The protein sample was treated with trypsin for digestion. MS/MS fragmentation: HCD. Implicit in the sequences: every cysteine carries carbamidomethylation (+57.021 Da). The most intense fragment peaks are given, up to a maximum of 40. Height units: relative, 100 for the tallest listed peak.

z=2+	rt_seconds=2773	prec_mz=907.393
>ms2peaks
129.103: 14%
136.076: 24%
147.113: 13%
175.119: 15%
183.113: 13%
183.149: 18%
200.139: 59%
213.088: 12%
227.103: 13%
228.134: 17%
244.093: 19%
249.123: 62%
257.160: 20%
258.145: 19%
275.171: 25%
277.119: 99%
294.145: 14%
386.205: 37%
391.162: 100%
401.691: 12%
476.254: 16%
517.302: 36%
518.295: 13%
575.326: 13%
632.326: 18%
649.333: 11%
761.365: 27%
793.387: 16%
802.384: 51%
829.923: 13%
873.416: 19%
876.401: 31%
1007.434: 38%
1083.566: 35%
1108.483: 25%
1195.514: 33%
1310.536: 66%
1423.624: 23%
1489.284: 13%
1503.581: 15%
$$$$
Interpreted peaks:
147.113 → y1
275.171 → y2
517.302 → y4
632.326 → y5
761.365 → y6
876.401 → y7
1007.434 → y8
1108.483 → y9
1195.514 → y10
1310.536 → y11
1423.624 → y12
277.119 → b2
391.162 → b3
129.103 → y1-H2O
257.160 → y2-H2O
258.145 → y2-NH3
386.205 → y3-H2O
249.123 → a2
200.139 → int. NI-CO
228.134 → int. NI
244.093 → int. EN
Best hit: FENIDSTMDEDLEQK, high
Modifications: none | Formula: C75H116N18O32S | Backbone bonds with an ion: 12 of 14 | Measured neutral mass: 1812.771 Da